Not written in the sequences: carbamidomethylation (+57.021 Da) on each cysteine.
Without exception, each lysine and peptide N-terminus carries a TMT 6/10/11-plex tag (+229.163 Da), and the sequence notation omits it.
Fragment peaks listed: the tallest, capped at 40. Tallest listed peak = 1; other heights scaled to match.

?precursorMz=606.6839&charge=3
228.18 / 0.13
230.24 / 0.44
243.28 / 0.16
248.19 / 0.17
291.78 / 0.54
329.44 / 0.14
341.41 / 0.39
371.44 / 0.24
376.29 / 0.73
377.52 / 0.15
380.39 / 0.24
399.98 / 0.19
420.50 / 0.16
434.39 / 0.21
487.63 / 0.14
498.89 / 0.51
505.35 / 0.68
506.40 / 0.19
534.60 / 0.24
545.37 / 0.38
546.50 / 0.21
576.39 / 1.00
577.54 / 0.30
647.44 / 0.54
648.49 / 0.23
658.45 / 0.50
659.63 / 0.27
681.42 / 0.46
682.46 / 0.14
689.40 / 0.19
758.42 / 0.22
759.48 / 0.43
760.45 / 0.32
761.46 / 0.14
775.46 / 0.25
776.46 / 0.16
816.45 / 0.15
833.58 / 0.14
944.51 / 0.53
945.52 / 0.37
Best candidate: VSELTGQVQAAEK (0.99)
Chemical formula: C73[13C]8H138N18[15N]2O26; Calculated mass: 1817.0300 Da; Matched intensity: 58%; Backbone bonds with an ion: 10 of 12; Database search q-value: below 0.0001; From protein: Golgin subfamily A member 4 (Golga4, Q91VW5); Residues: 1186-1198; Measured neutral mass: 1817.030 Da; Residues whose order the peaks leave open: V1-E3
Marked peaks:
ion	m/z
y3	576.39
y1	376.29
y2	505.35
y4	647.44
b7	944.51
b4	658.45
b5	759.48
b3	545.37
b7 isotope	945.52
y3 isotope	577.54
b4 isotope	659.63
y5	775.46
b5++	380.39
y4 isotope	648.49
y5-NH3	758.42
y2 isotope	506.40
b6-H2O++	399.98
y5 isotope	776.46
b6	816.45

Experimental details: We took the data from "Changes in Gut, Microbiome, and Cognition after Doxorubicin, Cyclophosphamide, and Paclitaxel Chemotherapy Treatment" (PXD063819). Sample from Mus musculus. Protein cleavage by trypsin. Tandem mass spectra were obtained on Orbitrap Eclipse. Expect fragment mass errors of up to 0.5 m/z.